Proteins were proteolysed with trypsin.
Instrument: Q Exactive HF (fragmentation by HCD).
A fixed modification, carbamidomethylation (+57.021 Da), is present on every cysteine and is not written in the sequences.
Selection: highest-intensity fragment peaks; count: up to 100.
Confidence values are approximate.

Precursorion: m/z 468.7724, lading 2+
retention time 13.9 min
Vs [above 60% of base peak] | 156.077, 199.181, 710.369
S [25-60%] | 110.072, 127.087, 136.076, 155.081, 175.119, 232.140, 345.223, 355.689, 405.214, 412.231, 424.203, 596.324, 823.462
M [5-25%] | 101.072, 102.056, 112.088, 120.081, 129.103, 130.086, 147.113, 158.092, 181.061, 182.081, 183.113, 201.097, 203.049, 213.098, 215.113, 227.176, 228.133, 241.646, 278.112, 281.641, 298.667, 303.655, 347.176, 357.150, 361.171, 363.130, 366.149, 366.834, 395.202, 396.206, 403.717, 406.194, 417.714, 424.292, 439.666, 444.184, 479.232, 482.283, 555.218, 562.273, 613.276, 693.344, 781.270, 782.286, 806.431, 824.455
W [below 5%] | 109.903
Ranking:
  ILNNHIGR [0.99]
PTMs: none | Formula: C40H69N15O11 | Monoisotopic mass: 935.5301 Da | Mass error: +0.2 ppm | Precursor neutral mass: 935.530 Da | Residues whose order the peaks leave open: none
Fragment matches:
175.12 y(1)
232.14 y(2)
345.22 y(3)
482.28 y(4)
241.65 y(4)++
596.32 y(5)
298.67 y(5)++
710.37 y(6)
355.69 y(6)++
412.23 y(7)++
227.18 b(2)
158.09 y(1)-NH3
215.11 y(2)-NH3
693.34 y(6)-NH3
347.18 y(6)-NH3++
806.43 y(7)-NH3
403.72 y(7)-NH3++
199.18 a(2)
228.13 LN internal
110.07 immonium H
112.09 immonium R-NH3